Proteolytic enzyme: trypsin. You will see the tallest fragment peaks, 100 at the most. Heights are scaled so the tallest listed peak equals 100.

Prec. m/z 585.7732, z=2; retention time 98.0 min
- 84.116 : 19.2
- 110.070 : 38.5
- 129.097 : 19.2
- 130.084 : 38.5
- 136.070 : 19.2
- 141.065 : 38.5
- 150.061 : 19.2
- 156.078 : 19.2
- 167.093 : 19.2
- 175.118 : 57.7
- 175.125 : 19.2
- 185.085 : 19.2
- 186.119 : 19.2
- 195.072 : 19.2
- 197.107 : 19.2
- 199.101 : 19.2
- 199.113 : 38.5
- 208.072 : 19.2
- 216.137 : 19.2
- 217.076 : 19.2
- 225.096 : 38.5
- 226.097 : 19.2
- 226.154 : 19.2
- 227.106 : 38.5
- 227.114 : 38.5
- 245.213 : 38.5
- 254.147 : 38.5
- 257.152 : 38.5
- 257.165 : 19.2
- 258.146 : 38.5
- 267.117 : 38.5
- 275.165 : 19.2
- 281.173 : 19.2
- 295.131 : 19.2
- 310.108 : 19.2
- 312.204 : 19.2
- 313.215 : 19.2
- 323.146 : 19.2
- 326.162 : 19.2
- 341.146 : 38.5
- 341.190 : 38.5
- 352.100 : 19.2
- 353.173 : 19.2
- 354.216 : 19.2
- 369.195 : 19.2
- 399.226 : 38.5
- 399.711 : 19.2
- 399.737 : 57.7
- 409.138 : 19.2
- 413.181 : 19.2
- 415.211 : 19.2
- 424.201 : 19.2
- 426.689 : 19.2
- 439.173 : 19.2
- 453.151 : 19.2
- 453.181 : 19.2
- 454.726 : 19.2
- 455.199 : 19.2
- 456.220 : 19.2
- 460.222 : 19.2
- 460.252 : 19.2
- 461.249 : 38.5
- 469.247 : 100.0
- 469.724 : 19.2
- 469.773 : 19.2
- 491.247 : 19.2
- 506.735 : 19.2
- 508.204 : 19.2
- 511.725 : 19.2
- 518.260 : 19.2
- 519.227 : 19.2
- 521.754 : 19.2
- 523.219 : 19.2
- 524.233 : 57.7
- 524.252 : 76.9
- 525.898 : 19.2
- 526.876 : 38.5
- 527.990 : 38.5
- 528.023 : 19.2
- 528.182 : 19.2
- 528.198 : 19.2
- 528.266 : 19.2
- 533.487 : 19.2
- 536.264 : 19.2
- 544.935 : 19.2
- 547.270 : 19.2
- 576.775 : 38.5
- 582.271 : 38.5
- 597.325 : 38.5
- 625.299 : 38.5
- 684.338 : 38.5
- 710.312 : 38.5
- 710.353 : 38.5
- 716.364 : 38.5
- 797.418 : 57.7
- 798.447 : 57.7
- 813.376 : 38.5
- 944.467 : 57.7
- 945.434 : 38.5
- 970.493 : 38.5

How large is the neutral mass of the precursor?
The value is 1169.532 Da, the product of (m/z − 1.00728) and 2.

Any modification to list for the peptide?
No modification to report.

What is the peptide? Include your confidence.
- PENGGPTNEQK (99%)

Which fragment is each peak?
{"944.467": "y(9)", "130.084": "y(1)-17", "199.113": "a(2)", "227.106": "b(2)", "258.146": "y(2)-17", "341.146": "b(3)", "576.775": "precursor-18^2+", "716.364": "y(6)", "813.376": "y(8)-17", "257.165": "y(2)-18", "275.165": "y(2)", "323.146": "b(3)-18", "455.199": "b(5)", "518.260": "y(4)", "528.266": "y(10)-18^2+"}

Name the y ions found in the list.
y2, y4, y6 and y9.

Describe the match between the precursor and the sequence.
The deviation from the calculated m/z of 585.7729 is +0.5 ppm.